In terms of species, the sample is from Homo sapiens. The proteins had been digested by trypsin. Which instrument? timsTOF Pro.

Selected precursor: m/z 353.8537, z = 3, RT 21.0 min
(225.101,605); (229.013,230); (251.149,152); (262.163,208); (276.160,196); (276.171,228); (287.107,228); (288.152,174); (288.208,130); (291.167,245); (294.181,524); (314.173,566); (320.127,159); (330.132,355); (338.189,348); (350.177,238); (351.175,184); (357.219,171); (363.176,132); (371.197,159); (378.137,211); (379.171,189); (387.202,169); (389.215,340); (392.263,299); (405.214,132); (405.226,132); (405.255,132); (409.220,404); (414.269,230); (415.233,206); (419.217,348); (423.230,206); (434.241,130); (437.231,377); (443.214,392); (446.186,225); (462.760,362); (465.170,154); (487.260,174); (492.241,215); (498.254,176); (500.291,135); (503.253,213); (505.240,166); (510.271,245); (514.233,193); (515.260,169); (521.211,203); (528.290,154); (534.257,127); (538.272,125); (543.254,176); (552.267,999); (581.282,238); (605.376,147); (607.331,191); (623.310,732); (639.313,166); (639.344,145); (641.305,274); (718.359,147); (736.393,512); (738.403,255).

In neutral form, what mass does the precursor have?
1058.539 Da [(m/z − 1.00728) × 3].

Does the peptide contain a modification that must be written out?
No, none to report.

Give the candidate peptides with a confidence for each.
VSHLAEEFK (firm)

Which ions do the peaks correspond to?
y4: 552.267
y5: 623.310
internal-LAE: 314.173
y2: 294.181
y6: 736.393
internal-SHLA: 409.220
internal-LAEE: 443.214
y7++: 437.231
internal-AEE: 330.132
y2-H2O: 276.171
y3: 423.230
y3-H2O: 405.214
y4-H2O: 534.257

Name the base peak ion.
The peak at m/z 552.267 belongs to y4, i.e. the last 4 residues (EEFK), charge 1+.

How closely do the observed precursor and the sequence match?
The calculated value is m/z 353.8538, and the resulting error is -0.4 ppm.

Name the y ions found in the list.
y2, y3, y4, y5, y6 and y7.

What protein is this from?
Heat shock-related 70 kDa protein 2 (HSPA2, P54652), residues 241 to 249.